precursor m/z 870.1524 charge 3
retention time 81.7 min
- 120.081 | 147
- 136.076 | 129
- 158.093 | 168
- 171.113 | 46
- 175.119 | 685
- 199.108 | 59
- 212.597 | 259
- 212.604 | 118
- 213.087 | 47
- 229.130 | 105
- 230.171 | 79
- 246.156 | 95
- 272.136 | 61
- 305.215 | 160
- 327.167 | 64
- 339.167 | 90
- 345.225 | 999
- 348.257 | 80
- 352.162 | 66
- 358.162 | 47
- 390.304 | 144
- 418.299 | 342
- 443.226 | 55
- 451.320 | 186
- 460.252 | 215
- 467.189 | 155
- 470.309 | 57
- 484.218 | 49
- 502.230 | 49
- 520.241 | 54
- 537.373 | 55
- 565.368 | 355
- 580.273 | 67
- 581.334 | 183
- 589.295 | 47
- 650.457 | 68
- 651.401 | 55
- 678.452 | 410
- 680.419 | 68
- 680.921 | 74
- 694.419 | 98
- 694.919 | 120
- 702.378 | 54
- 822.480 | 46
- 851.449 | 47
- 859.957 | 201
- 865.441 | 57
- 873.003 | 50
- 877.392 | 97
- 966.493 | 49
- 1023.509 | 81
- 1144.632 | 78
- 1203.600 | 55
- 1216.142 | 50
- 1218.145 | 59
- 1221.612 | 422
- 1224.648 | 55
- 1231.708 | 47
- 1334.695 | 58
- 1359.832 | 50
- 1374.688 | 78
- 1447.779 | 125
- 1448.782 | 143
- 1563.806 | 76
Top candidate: (+304.21)-LFIPDRDLIPTGTYIEDVAR, very high
Modifications: a TMTpro tag on the N-terminus; Calculated mass: 2607.4233 Da; Matched intensity: 75%; Bonds covered: 16 of 19; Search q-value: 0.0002; From protein: Interleukin-1 receptor accessory protein-like 1 (Il1rapl1, P59824); Protein positions: 446-465; Taxon: Rattus norvegicus; Observed mass: 2607.435 Da; Order not shown by the fragments: P4-D5, R6-D7, P10-T11
Labelled peaks:
ion	m/z
immonium F	120.081
immonium Y	136.076
y_1-NH3	158.093
int. VA	171.113
y_1	175.119
int. PT	199.108
int. PD	213.087
y_2-NH3	229.130
y_2	246.156
int. DR	272.136
tag ion	305.215
y_3	345.225
int. IED	358.162
a_1	390.304
b_1	418.299
y_4-NH3	443.226
y_4	460.252
int. PDRD	484.218
int. PTGTY	520.241
a_2	537.373
b_2	565.368
b_7^2+	581.334
y_5	589.295
a_3	650.457
b_3	678.452
b_9^2+	694.419
b_9^2+ 13C	694.919
y_6	702.378
y_15-NH3^2+	851.449
y_15^2+	859.957
y_7	865.441
y_8	966.493
y_9	1023.509
b_7-NH3	1144.632
y_11-H2O	1203.600
y_11	1221.612
y_12	1334.695
y_13	1447.779
y_13 13C	1448.782

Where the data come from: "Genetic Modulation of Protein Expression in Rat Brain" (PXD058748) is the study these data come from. The biological material was derived from Rattus norvegicus. enzyme=trypsin. The mass spectrometer used was Orbitrap Fusion, with HCD as the fragmentation method.